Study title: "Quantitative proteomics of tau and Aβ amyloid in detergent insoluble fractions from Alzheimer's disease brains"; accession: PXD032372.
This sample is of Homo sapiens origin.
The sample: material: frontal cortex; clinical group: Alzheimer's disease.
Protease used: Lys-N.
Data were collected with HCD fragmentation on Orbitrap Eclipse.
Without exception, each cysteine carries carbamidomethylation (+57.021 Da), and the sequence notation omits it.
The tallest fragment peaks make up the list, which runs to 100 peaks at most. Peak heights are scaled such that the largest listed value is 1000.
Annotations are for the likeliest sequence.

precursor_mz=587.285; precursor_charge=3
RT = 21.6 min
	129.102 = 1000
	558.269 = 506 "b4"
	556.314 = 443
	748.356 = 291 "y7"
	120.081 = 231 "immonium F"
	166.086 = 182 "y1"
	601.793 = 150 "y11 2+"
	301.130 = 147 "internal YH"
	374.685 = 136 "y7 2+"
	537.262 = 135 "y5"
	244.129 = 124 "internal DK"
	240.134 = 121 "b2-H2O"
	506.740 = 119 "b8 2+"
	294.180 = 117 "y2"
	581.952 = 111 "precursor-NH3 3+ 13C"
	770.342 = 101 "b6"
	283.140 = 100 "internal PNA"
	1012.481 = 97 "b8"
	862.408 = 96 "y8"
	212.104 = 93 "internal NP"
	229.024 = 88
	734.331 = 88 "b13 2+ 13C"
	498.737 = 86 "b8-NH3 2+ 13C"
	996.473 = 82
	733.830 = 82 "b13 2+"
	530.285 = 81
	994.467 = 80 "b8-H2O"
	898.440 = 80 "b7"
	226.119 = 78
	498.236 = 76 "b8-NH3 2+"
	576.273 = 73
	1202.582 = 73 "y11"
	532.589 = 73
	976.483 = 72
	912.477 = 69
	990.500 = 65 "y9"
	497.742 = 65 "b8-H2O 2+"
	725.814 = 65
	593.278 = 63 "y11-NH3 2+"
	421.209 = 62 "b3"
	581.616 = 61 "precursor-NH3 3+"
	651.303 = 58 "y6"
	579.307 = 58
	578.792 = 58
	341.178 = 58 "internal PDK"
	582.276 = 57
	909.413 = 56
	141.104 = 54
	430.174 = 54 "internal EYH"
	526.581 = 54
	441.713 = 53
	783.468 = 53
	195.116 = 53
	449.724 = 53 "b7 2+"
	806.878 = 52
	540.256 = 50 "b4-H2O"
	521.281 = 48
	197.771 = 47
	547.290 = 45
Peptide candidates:
1. KEYHPDKNPNAGDKF	99%
PTMs: none
Matched intensity: 59%
Bond coverage: 9 of 14
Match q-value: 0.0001
Precursor neutral mass: 1758.833 Da
Stretches of unproven order: K1-Y3, P5-D6, A11-D13